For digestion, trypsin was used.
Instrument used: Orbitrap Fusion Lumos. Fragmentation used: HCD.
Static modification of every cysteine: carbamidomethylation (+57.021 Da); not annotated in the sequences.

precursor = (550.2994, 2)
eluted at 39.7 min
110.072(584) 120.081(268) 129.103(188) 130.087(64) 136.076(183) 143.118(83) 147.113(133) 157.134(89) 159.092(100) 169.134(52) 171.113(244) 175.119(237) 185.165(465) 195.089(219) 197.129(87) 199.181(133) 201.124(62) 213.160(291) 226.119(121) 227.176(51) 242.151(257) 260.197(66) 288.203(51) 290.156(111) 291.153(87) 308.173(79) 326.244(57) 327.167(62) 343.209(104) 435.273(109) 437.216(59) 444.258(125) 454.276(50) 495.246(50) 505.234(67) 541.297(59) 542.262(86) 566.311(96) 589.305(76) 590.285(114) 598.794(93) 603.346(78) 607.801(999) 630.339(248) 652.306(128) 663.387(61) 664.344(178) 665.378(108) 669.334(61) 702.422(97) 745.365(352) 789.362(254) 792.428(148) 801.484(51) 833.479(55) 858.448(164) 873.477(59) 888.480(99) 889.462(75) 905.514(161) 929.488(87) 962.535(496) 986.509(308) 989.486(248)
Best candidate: HGIEIDFIR
Certainty: 0.99
Formula: C50H78N14O14
Precursor mass error: +1.9 ppm
Cleavages seen: 7 of 8
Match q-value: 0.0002
Measured neutral mass: 1098.584 Da
Residues the ladder does not order: I5-D6
Fragment ions: 110.072 (H immonium), 120.081 (F immonium), 175.119 (y1), 195.089 (b2), 288.203 (y2), 308.173 (b3), 435.273 (y3), 437.216 (b4), 444.258 (y7-18^2), 505.234 (internal EIDF), 541.297 (parent-18^2), 663.387 (y5), 792.428 (y6), 888.480 (y7-17), 905.514 (y7), 962.535 (y8)